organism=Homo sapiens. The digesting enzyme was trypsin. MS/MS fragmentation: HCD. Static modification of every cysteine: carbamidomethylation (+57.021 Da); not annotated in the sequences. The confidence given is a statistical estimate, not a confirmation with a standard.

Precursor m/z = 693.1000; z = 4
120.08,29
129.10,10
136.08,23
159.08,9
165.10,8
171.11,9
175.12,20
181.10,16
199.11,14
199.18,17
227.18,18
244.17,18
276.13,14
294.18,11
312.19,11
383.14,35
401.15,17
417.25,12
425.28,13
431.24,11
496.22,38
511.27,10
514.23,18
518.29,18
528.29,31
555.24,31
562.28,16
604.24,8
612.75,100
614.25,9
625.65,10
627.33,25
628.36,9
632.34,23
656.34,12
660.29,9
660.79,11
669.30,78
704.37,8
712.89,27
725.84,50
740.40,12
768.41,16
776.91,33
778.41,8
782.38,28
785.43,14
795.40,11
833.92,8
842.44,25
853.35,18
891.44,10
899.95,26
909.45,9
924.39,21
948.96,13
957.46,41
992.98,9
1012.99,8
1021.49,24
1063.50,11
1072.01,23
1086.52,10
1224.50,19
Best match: KNWVVTGADDMQIRVFNYNTLER
Confidence in the match: confident
Alternative assignments: nothing close
Monoisotopic mass: 2768.3704 Da
Error: +0.2 ppm
Matched intensity: 40%
Bonds covered: 16 of 22
Protein match: Coatomer subunit beta' (COPB2, P35606)
Residues: 69-91
Organism: Homo sapiens
Precursor neutral mass: 2768.371 Da
Order not shown by the fragments: K1-V4, R14-F16, L21-E22
Fragment ions:
120.08,29 (immonium F)
129.10,10 (?)
136.08,23 (immonium Y)
159.08,9 (internal TG)
165.10,8 (?)
171.11,9 (?)
175.12,20 (y1)
181.10,16 (?)
199.11,14 (?)
199.18,17 (?)
227.18,18 (?)
244.17,18 (?)
276.13,14 (?)
294.18,11 (?)
312.19,11 (?)
383.14,35 (?)
401.15,17 (?)
417.25,12 (y3)
425.28,13 (?)
431.24,11 (?)
496.22,38 (?)
511.27,10 (b4-NH3)
514.23,18 (?)
518.29,18 (y4)
528.29,31 (b4)
555.24,31 (?)
562.28,16 (?)
604.24,8 (?)
612.75,100 (?)
614.25,9 (?)
625.65,10 (?)
627.33,25 (?)
628.36,9 (?)
632.34,23 (y5)
656.34,12 (y10 2+)
660.29,9 (?)
660.79,11 (?)
669.30,78 (?)
704.37,8 (y11-NH3 2+)
712.89,27 (y11 2+)
725.84,50 (?)
740.40,12 (?)
768.41,16 (b7-NH3)
776.91,33 (y12 2+)
778.41,8 (?)
782.38,28 (?)
785.43,14 (b7)
795.40,11 (y6)
833.92,8 (y13-NH3 2+)
842.44,25 (y13 2+)
853.35,18 (?)
891.44,10 (y7-H2O)
899.95,26 (y14 2+)
909.45,9 (y7)
924.39,21 (?)
948.96,13 (y15-NH3 2+)
957.46,41 (y15 2+)
992.98,9 (y16 2+)
1012.99,8 (?)
1021.49,24 (y17 2+)
1063.50,11 (y18-NH3 2+)
1072.01,23 (y18 2+)
1086.52,10 (b10)
1224.50,19 (?)